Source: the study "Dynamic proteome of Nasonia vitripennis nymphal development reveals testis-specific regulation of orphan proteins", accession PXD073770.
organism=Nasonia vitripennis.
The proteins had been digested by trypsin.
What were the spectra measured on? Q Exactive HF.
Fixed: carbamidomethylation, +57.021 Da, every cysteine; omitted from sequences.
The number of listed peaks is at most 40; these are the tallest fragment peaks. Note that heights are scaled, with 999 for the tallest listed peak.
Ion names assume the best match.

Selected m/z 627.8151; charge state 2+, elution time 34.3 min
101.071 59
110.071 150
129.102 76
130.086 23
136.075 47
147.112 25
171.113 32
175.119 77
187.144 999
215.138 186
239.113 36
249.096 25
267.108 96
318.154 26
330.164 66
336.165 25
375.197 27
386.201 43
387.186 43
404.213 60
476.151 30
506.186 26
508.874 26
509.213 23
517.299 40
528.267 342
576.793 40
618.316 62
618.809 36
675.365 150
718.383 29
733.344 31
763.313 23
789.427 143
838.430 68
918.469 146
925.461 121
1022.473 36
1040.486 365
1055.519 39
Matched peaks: Q immonium 101.071 | y1-H2O 129.102 | y1-NH3 130.086 | Y immonium 136.075 | y1 147.112 | a2 187.144 | b2 215.138 | b3 330.164 | y3-H2O 386.201 | y3-NH3 387.186 | y3 404.213 | y4 517.299 | parent-H2O^2+ 618.809 | y6 675.365 | y7 838.430 | y8 925.461 | y9-H2O 1022.473 | y9 1040.486
Rank 1: TIDSYGTIQEK
Chance of being right: 99%
Calculated monoisotopic mass: 1253.6139 Da
Matched intensity: 63%
Cleavages seen: 7 of 10
Taxon: Nasonia vitripennis
Neutral mass: 1253.616 Da
Order not fixed by the main ion series: T1-I2, G6-T7, Q9-E10